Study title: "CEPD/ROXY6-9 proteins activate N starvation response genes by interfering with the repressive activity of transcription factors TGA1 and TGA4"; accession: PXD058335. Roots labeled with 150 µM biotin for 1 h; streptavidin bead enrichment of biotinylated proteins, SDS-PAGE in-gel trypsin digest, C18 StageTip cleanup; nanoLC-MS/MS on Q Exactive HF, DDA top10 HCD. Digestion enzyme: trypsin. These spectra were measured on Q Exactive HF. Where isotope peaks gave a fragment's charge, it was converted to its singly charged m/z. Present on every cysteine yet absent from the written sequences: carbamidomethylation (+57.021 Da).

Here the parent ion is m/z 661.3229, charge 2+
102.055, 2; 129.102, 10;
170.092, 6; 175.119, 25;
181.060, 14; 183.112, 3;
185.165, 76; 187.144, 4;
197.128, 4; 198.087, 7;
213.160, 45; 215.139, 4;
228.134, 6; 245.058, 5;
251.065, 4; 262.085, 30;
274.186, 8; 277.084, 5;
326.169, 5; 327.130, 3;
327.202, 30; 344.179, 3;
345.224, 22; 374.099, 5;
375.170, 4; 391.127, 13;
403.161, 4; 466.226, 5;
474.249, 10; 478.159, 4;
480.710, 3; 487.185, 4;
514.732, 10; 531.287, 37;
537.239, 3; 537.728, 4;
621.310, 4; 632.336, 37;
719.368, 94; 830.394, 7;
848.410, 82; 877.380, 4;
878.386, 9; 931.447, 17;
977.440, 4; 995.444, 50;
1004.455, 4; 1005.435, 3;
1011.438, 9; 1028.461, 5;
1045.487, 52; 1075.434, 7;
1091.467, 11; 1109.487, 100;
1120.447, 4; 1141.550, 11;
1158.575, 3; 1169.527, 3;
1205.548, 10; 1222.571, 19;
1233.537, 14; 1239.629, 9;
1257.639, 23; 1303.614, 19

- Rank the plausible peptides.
  VLNM[Oxidation]ESTGEAVR
Match confidence: 99%

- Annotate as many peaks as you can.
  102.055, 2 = imm. E; 129.102, 10 = n/a;
170.092, 6 = n/a; 175.119, 25 = y1;
181.060, 14 = n/a; 183.112, 3 = n/a;
185.165, 76 = a2; 187.144, 4 = n/a;
197.128, 4 = n/a; 198.087, 7 = n/a;
213.160, 45 = b2; 215.139, 4 = n/a;
228.134, 6 = internal LN; 245.058, 5 = n/a;
251.065, 4 = n/a; 262.085, 30 = internal NM[Oxidation];
274.186, 8 = y2; 277.084, 5 = internal M[Oxidation]E;
326.169, 5 = n/a; 327.130, 3 = n/a;
327.202, 30 = b3; 344.179, 3 = n/a;
345.224, 22 = y3; 374.099, 5 = n/a;
375.170, 4 = internal LNM[Oxidation]; 391.127, 13 = internal NM[Oxidation]E;
403.161, 4 = n/a; 466.226, 5 = n/a;
474.249, 10 = n/a; 478.159, 4 = internal NM[Oxidation]ES;
480.710, 3 = n/a; 487.185, 4 = n/a;
514.732, 10 = n/a; 531.287, 37 = y5;
537.239, 3 = n/a; 537.728, 4 = n/a;
621.310, 4 = n/a; 632.336, 37 = y6;
719.368, 94 = y7; 830.394, 7 = y8-H2O;
848.410, 82 = y8; 877.380, 4 = n/a;
878.386, 9 = n/a; 931.447, 17 = y9-CH4SO;
977.440, 4 = n/a; 995.444, 50 = y9;
1004.455, 4 = n/a; 1005.435, 3 = n/a;
1011.438, 9 = n/a; 1028.461, 5 = n/a;
1045.487, 52 = y10-CH4SO; 1075.434, 7 = n/a;
1091.467, 11 = y10-H2O; 1109.487, 100 = y10;
1120.447, 4 = n/a; 1141.550, 11 = n/a;
1158.575, 3 = y11-CH4SO; 1169.527, 3 = n/a;
1205.548, 10 = y11-NH3; 1222.571, 19 = y11;
1233.537, 14 = n/a; 1239.629, 9 = n/a;
1257.639, 23 = n/a; 1303.614, 19 = n/a